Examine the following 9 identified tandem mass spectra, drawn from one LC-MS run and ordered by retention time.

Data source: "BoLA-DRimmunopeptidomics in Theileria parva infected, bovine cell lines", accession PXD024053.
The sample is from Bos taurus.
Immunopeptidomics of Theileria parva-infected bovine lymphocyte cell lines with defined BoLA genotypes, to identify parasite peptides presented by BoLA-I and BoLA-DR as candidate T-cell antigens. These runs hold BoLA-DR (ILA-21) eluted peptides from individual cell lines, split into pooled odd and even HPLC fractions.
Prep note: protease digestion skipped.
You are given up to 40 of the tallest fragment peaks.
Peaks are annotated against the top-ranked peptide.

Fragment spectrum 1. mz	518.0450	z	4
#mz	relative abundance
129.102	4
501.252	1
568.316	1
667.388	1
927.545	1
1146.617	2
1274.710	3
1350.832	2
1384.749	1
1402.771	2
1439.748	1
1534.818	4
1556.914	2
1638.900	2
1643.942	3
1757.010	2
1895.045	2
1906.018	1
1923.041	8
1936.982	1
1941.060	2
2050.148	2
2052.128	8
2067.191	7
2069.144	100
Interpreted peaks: 568.316 y5, 667.388 y6, 1146.617 b9, 1274.710 b10, 1402.771 b11, 1638.900 b13, 1923.041 b16, 129.102 y1-H2O, 1384.749 b11-H2O, 1906.018 b16-NH3, 1895.045 a16, 2069.144 precursor
Peptide candidates:
1) NRRSLIQFMKQVHQGVK (0.90)
Mods: none
Formula: C90H153N31O23S
Calculated mass: 2068.1476 Da
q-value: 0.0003
Protein match: Carboxypeptidase D (CPD, E1BLR9)
Position in protein: 780-796

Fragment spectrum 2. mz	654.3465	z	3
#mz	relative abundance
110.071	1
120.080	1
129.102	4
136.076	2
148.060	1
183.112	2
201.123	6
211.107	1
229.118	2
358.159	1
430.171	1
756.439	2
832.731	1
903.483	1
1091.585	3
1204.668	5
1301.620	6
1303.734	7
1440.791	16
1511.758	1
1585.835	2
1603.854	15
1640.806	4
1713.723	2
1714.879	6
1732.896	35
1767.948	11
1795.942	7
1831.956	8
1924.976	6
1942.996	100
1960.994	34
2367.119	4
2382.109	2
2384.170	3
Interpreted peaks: 148.060 y1, 756.439 y6, 1091.585 y9, 1204.668 y10, 1303.734 y11, 1440.791 y12, 1732.896 y14, 1831.956 y15, 229.118 b2, 358.159 b3, 1714.879 y14-H2O, 211.107 b2-H2O, 1795.942 b15-H2O, 201.123 a2, 430.171 internal-EYH, 110.071 imm(H), 120.080 imm(F), 136.076 imm(Y)
Peptide candidates:
1) EVEYHVISTFKRNPLE (0.99)
Mods: none
Formula: C89H137N23O27
Calculated mass: 1960.0054 Da
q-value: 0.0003
Protein match: Fatty acyl-CoA reductase (FAR1, A0A3Q1NJQ0)
Position in protein: 317-332

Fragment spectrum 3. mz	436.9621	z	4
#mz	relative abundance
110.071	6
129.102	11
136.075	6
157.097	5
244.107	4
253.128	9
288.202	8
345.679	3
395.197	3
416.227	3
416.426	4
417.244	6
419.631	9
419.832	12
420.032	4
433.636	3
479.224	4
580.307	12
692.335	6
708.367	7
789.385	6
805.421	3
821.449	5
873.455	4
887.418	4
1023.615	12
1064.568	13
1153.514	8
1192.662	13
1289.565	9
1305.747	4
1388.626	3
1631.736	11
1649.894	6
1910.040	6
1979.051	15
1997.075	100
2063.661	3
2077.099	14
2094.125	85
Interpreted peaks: 253.128 y2, 479.224 y4, 1289.565 y10, 1388.626 y11, 1631.736 y13, 887.418 b7, 110.071 imm(H), 136.075 imm(Y)
Peptide candidates:
1) LGWVHYMIHEPEPH (0.90)
Mods: none
Formula: C82H113N21O20S
Calculated mass: 1743.8191 Da
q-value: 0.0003
Protein match: Cyclin-dependent kinases regulatory subunit 2 (CKS2, Q2KJI1)
Position in protein: 52-65
Looks chimeric with: SPSDRVYALKDKLQYELR, charge 5, m/z 437.04; its peaks: 288.202 y2, 417.244 y3, 580.307 y4, 708.367 y5, 821.449 y6, 1064.568 y8, 1192.662 y9, 1305.747 y10, 1910.040 y15, 1997.075 y16, 2094.125 y17

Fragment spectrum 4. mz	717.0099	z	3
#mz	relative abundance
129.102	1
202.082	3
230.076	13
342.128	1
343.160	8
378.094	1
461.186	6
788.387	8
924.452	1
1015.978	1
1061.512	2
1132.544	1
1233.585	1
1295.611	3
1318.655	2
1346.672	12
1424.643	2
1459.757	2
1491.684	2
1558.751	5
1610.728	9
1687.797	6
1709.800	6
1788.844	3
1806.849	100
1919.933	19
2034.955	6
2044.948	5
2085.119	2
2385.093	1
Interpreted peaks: 461.186 y4, 924.452 y8, 1061.512 y9, 1132.544 y10, 1295.611 y11, 1424.643 y12, 1610.728 y13, 1709.800 y14, 1806.849 y15, 1919.933 y16, 2034.955 y17, 230.076 b2, 343.160 b3, 1788.844 y15-H2O, 202.082 a2, 342.128 internal-PDE
Peptide candidates:
1) NDLPVWEYAHRHGIPDET (0.99)
Mods: none
Formula: C96H137N27O30
Calculated mass: 2148.0025 Da
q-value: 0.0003
Protein match: Cathepsin Z (CTSZ, P05689)
Position in protein: 137-154

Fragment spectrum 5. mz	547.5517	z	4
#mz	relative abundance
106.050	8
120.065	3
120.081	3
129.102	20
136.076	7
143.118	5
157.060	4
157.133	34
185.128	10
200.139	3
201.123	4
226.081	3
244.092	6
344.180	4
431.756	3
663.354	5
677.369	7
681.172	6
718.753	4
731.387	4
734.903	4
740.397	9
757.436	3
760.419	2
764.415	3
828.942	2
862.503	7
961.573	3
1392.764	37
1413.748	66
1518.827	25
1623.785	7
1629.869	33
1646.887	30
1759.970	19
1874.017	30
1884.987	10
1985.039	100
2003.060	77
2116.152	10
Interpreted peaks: 344.180 y3, 862.503 y7, 431.756 y7++, 961.573 y8, 1518.827 y12, 1646.887 y13, 1759.970 y14, 1874.017 y15, 2003.060 y16, 2116.152 y17, 185.128 b2, 663.354 b11++, 1629.869 y13-NH3, 1985.039 y16-H2O, 157.133 a2, 226.081 internal-EN-H2O, 244.092 internal-EN, 136.076 imm(Y)
Peptide candidates:
1) AIENIQNEWKVYVKKPLD (0.99)
Mods: none
Formula: C101H159N25O29
Calculated mass: 2186.1736 Da
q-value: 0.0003
Protein match: FAT atypical cadherin 1 (FAT1, A0A3Q1M5W5)
Position in protein: 2968-2985

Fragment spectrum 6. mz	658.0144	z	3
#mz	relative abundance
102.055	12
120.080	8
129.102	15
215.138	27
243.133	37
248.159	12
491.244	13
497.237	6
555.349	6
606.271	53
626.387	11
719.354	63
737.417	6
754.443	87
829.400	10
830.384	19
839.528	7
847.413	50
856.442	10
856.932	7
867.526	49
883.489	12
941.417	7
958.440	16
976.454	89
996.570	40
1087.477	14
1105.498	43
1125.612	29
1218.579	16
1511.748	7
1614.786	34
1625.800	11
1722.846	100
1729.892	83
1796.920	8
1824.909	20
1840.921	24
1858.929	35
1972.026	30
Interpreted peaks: 248.159 y2, 491.244 y4, 606.271 y5, 719.354 y6, 847.413 y7, 976.454 y8, 1105.498 y9, 1218.579 y10, 1729.892 y15, 1858.929 y16, 243.133 b2, 555.349 b5, 626.387 b6, 754.443 b7, 867.526 b8, 996.570 b9, 1125.612 b10, 129.102 y1-H2O, 829.400 y7-H2O, 830.384 y7-NH3, 958.440 y8-H2O, 1087.477 y9-H2O, 856.442 y15-H2O++, 856.932 y15-NH3++, 1840.921 y16-H2O, 737.417 b7-NH3, 215.138 a2, 839.528 a8, 1972.026 precursor, 102.055 imm(E)
Peptide candidates:
1) LEAKIAQLEEQLDNETK (0.99)
Mods: none
Formula: C84H142N22O32
Calculated mass: 1971.0161 Da
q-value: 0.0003

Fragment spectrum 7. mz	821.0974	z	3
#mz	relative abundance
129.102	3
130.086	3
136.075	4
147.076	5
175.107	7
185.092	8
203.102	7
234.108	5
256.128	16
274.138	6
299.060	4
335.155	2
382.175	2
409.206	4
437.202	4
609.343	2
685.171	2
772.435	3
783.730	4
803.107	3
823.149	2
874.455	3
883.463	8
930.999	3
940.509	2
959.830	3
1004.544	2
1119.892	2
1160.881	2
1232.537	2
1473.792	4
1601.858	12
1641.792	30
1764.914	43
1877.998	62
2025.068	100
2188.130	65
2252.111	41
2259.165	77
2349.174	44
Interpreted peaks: 147.076 y1, 234.108 y2, 335.155 y3, 609.343 y11++, 1473.792 y13, 1601.858 y14, 1764.914 y15, 1877.998 y16, 2025.068 y17, 2188.130 y18, 2259.165 y19, 203.102 b2, 274.138 b3, 437.202 b4, 874.455 y8-NH3, 930.999 y16-NH3++, 185.092 b2-H2O, 256.128 b3-H2O, 175.107 a2, 409.206 a4, 382.175 internal-AYF, 136.075 imm(Y)
Peptide candidates:
1) TTAYFLYQQQGRLDKLTVTSQ (0.99)
Mods: none
Formula: C110H173N29O35
Calculated mass: 2460.2649 Da
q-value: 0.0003

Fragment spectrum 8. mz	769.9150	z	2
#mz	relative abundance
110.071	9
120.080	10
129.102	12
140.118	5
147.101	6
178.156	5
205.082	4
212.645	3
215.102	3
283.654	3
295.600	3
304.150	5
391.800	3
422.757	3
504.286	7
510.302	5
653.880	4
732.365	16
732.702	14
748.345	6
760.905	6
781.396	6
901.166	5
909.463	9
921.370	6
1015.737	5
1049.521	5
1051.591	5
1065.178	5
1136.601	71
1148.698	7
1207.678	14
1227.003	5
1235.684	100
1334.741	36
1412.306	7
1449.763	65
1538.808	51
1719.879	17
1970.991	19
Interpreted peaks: 205.082 y2, 304.150 y3, 1051.591 y9, 781.396 b7, 504.286 b9++, 1136.601 b10, 1235.684 b11, 1334.741 b12, 1449.763 b13, 1207.678 a11, 760.905 precursor-H2O++, 215.102 internal-VD, 110.071 imm(H)
Peptide candidates:
1) TDSALHRIIEVVDA (0.99)
Mods: none
Formula: C66H111N19O23
Calculated mass: 1537.8100 Da
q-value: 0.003
Protein match: ATP-dependent 6-phosphofructokinase (PFKP, E1BCW3)
Position in protein: 306-319

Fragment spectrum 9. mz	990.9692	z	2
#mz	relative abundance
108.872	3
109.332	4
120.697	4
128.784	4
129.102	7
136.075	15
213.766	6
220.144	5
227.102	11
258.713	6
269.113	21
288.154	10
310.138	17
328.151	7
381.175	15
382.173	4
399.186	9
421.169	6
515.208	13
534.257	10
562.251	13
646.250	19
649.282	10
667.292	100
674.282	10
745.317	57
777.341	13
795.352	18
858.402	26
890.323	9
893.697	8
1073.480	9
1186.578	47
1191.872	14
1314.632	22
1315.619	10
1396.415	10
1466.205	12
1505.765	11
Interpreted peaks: 269.113 y2, 667.292 y6, 795.352 y7, 515.208 b5, 646.250 b6, 745.317 b7, 858.402 b8, 1186.578 b11, 1314.632 b12, 649.282 y6-H2O, 777.341 y7-H2O, 227.102 internal-PE, 310.138 internal-PET-H2O, 328.151 internal-PET, 399.186 internal-PETA, 562.251 internal-PETAY, 136.075 imm(Y)
Peptide candidates:
1) ADAQEMVITNLQPETAYS (0.90)
Mods: none
Formula: C84H133N21O32S
Calculated mass: 1979.9146 Da
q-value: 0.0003
Protein match: protein-tyrosine-phosphatase (PTPRS, E1BIU8)
Position in protein: 831-848